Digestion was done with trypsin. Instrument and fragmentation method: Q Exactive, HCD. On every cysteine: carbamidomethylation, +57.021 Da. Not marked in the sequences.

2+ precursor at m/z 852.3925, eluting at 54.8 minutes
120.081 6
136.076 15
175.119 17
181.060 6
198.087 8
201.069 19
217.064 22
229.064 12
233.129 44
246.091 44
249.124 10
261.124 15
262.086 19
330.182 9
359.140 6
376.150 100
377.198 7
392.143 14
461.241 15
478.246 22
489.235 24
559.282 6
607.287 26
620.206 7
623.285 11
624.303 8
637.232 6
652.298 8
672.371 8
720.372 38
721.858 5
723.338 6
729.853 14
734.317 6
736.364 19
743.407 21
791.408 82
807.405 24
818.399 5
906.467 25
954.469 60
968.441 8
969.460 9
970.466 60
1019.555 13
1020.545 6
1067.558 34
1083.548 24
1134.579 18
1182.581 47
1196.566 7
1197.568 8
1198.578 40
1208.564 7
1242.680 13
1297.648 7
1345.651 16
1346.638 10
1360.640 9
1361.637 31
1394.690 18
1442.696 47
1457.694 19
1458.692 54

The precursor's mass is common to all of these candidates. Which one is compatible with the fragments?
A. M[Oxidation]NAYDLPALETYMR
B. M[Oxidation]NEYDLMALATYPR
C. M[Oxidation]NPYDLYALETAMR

The peptide is M[Oxidation]NPYDLYALETAMR (C). How many b and y ions match? 4 for A, 4 for B and 15 for C.

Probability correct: 0.95
Identified fragments: internal-PYD 376.150; y7 791.408; y8 954.469; y12 1442.696; y10 1182.581; y6 720.372; y9 1067.558; y5 607.287; internal-PYDL 489.235; y4 478.246; b2 262.086; y1 175.119; y11 1345.651; imm Y 136.076; b2-CH4SO 198.087; internal-PYDLY 652.298; b5-NH3 620.206; y3 377.198; internal-PYDLYA 723.338; b5 637.232; b3 359.140; y12(2+) 721.858